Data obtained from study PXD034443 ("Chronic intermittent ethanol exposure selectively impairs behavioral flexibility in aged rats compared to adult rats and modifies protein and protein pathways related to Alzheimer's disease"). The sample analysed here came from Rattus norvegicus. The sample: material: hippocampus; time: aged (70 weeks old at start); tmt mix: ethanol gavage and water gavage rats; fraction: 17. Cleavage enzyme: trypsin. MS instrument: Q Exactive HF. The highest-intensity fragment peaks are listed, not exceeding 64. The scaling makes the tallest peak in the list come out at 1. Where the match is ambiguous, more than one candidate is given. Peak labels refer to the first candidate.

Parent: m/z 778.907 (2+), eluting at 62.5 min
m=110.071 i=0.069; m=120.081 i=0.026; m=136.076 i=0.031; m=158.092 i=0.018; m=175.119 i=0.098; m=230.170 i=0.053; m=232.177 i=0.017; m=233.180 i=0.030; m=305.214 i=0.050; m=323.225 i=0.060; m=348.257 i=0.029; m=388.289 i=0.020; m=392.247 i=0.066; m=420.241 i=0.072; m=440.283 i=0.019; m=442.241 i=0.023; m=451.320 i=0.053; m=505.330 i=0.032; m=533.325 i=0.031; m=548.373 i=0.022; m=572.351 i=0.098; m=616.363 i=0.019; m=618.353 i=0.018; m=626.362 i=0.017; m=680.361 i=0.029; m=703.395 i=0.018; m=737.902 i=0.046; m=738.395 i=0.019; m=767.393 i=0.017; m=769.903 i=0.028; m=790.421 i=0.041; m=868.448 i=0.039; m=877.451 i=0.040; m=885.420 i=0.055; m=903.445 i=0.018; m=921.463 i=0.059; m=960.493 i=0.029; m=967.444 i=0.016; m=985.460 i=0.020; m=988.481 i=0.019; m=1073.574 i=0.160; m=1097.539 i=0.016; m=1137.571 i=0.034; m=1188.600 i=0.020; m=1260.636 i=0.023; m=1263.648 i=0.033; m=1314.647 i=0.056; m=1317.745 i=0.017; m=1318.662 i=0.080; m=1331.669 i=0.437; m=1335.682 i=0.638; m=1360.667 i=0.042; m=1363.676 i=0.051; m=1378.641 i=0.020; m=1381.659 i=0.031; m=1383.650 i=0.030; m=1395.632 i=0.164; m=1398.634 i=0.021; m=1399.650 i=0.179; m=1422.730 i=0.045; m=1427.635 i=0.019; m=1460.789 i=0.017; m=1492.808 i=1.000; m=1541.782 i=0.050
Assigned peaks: 175.119 y1, 572.351 y5, 790.421 y6, 877.451 y7, 1137.571 y9, 420.241 b1, 533.325 b2, 680.361 b3, 767.393 b4, 985.460 b5, 158.092 y1-NH3, 442.241 y4-NH3, 960.493 y8-CH4SO, 1073.574 y9-CH4SO, 616.363 b3-CH4SO, 703.395 b4-CH4SO, 921.463 b5-CH4SO, 967.444 b5-H2O, 392.247 a1, 505.330 a2, 769.903 precursor-H2O++, 305.214 cleaved tag
Sequence: [TMTpro]-DLM[Oxidation]SW[Dioxidation]INGIR (confidence 40%)
Neutral mass: 1555.799 Da